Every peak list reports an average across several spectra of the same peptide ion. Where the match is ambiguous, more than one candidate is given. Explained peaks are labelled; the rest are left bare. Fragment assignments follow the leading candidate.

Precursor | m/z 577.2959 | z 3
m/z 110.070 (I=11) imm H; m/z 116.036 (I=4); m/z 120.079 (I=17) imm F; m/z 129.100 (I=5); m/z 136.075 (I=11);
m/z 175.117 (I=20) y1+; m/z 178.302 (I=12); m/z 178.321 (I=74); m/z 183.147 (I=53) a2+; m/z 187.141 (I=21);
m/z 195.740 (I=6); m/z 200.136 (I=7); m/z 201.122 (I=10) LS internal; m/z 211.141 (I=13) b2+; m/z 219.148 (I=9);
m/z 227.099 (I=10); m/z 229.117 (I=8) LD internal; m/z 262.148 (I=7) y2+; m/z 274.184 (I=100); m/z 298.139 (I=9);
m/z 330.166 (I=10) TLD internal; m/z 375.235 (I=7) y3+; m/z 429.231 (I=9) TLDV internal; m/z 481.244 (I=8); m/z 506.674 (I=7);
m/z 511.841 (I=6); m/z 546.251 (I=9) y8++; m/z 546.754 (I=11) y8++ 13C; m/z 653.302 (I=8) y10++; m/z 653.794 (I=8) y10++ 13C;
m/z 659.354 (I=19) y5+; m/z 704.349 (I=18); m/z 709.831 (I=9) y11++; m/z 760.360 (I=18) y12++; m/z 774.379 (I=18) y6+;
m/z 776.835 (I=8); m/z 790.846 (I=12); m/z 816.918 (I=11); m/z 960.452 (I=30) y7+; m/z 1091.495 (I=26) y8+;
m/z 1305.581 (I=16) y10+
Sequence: PITLDVMWDHFLSR, probability 0.99
Modifications: none
Molecular formula: C80H120N20O21S
Theoretical neutral mass: 1728.8658 Da
Order not fixed by the main ion series: P1-I2, D5-V6, H10-F11

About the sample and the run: Sample: Escherichia coli. Fragmentation: HCD.